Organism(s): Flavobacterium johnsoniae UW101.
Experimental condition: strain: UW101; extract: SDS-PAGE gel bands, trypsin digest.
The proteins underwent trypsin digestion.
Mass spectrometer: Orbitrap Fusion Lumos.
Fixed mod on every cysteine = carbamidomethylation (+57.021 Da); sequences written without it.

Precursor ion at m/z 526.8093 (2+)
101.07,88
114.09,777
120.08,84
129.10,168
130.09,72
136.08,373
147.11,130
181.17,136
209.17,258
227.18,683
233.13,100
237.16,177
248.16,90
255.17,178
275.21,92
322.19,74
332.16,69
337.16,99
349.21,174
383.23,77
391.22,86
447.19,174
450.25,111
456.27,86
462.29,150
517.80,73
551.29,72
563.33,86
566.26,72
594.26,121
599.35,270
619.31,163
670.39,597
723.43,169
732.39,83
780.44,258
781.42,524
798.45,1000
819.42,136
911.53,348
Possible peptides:
  (ac)-VLQAHLTTK [very likely, 85%]
Elemental formula: C47H81N13O14
Calculated monoisotopic mass: 1051.6026 Da
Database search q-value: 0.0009
Organism: Flavobacterium johnsoniae
Observed mass: 1051.604 Da
Stretches of unproven order: none
Assigned peaks:
101.07,88 "immonium Q"
114.09,777 "a1"
120.08,84 "?"
129.10,168 "y1-H2O"
130.09,72 "y1-NH3"
136.08,373 "?"
147.11,130 "y1"
181.17,136 "?"
209.17,258 "?"
227.18,683 "a2"
233.13,100 "?"
237.16,177 "b2-H2O"
248.16,90 "y2"
255.17,178 "b2"
275.21,92 "?"
322.19,74 "AHL internal"
332.16,69 "?"
337.16,99 "QAH internal"
349.21,174 "y3"
383.23,77 "b3"
391.22,86 "y7-NH3++"
447.19,174 "?"
450.25,111 "LQAH internal"
456.27,86 "y8++"
462.29,150 "y4"
517.80,73 "precursor-H2O++"
551.29,72 "?"
563.33,86 "?"
566.26,72 "?"
594.26,121 "?"
599.35,270 "y5"
619.31,163 "?"
670.39,597 "y6"
723.43,169 "?"
732.39,83 "?"
780.44,258 "y7-H2O"
781.42,524 "y7-NH3"
798.45,1000 "y7"
819.42,136 "?"
911.53,348 "y8"